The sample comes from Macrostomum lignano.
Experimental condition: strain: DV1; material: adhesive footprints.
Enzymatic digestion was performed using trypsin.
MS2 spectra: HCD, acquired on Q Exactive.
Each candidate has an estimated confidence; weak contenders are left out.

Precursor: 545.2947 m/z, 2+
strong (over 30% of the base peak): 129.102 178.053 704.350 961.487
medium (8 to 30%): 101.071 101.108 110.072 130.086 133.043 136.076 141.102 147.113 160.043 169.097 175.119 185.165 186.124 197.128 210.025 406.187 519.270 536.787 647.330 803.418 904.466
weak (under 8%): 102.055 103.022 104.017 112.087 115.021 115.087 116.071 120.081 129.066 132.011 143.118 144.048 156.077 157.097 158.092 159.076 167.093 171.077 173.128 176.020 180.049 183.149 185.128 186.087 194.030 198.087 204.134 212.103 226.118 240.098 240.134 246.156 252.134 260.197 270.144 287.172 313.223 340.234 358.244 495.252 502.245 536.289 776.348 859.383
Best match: KGTVGQIC[Carbamidomethyl]AR [very strong, 99%]
Modified residues: carbamidomethylation on C8; Precursor mass error: -1.1 ppm; Explained intensity: 39%; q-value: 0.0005; Neutral mass: 1088.575 Da; Stretches of unproven order: none
Peak assignments:
- 175.119: y1 +R
- 246.156: y2 +A
- 406.187: y3 +C[Carbamidomethyl]
- 519.270: y4 +I
- 647.330: y5 +Q
- 704.350: y6 +G
- 803.418: y7 +V
- 904.466: y8 +T
- 961.487: y9 +G
- 186.124: b2 +KG
- 287.172: b3 +T
- 158.092: y1-NH3
- 502.245: y4-NH3
- 169.097: b2-NH3
- 270.144: b3-NH3
- 101.108: a1
- 536.289: prec-H2O++
- 536.787: prec-NH3++
- 101.071: imm Q
- 112.087: imm R-NH3
- 133.043: imm C(cam)